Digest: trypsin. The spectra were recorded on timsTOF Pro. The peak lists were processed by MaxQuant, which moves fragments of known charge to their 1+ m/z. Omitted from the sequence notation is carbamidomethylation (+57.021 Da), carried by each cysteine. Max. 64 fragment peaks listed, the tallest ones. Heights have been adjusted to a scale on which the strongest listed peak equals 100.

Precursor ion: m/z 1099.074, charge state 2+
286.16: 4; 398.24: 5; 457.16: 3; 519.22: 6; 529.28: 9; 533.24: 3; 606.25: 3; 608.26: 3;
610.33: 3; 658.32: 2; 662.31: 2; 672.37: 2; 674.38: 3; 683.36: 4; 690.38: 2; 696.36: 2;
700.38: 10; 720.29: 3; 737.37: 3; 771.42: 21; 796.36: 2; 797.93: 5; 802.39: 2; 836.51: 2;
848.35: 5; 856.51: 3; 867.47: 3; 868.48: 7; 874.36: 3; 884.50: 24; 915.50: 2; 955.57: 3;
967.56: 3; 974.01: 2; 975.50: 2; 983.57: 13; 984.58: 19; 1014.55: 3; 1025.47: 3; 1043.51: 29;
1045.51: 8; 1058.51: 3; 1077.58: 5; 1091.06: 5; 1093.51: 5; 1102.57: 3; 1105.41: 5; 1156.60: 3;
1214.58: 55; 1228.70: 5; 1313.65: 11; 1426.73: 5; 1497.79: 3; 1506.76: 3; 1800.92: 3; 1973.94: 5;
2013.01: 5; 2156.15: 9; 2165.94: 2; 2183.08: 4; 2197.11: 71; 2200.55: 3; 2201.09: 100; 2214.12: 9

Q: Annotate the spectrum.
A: {"519.22": "y4", "606.25": "y5", "720.29": "y6", "848.35": "y7", "1214.58": "y11", "1313.65": "y12", "1426.73": "y13", "398.24": "b4", "529.28": "b5", "700.38": "b6", "771.42": "b7", "884.50": "b8", "983.57": "b9", "683.36": "b6-NH3", "867.47": "b8-NH3", "856.51": "a8", "955.57": "a9"}

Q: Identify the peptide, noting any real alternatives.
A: NVAIMK[Carbamyl]AIVPGIVQNSPDCK
Reliability: fairly high, 90%
Other possibilities: -

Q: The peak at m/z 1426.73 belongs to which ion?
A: The ion observed at m/z 1426.73 is y13. It represents the last 13 residues (IVPGIVQNSPDCK), charge 1+.